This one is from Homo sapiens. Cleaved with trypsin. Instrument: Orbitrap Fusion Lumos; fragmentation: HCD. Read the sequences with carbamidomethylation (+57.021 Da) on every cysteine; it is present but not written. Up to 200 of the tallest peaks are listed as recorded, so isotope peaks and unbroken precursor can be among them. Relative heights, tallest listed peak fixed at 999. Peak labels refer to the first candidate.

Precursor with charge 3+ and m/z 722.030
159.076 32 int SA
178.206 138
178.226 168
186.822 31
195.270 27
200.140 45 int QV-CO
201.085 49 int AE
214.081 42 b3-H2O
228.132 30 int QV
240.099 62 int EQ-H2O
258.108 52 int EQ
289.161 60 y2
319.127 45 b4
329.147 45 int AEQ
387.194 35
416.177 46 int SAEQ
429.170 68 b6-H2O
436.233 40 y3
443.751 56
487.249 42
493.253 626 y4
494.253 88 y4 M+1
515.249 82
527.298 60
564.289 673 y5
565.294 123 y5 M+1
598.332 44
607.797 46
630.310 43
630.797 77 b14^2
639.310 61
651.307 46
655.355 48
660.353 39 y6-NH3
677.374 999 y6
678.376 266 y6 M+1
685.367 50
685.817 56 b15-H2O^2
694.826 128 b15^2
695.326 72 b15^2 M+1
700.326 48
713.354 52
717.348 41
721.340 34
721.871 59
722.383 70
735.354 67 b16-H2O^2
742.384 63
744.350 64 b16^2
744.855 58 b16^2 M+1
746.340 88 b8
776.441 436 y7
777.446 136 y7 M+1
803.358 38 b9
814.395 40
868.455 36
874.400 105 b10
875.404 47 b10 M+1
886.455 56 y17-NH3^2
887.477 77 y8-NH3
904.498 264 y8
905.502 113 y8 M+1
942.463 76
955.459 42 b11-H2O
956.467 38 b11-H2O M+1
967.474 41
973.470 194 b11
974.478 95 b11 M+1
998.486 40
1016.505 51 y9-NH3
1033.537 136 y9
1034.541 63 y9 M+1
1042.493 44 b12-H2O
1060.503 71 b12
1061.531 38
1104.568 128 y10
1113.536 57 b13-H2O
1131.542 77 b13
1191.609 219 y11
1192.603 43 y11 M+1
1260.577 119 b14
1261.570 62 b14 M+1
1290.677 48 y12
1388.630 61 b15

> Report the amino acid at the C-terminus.
Arginine, symbol R.

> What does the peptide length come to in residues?
Peptide length = 22 residues.

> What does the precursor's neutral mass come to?
2163.068 Da, found by subtracting 1.00728 from the m/z and multiplying the difference by 3.

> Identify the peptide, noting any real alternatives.
SSGSGAGK[+114.0429]GAVSAEQVIAGFNR (prob. 99%)

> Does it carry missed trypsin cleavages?
Missed cleavages: none.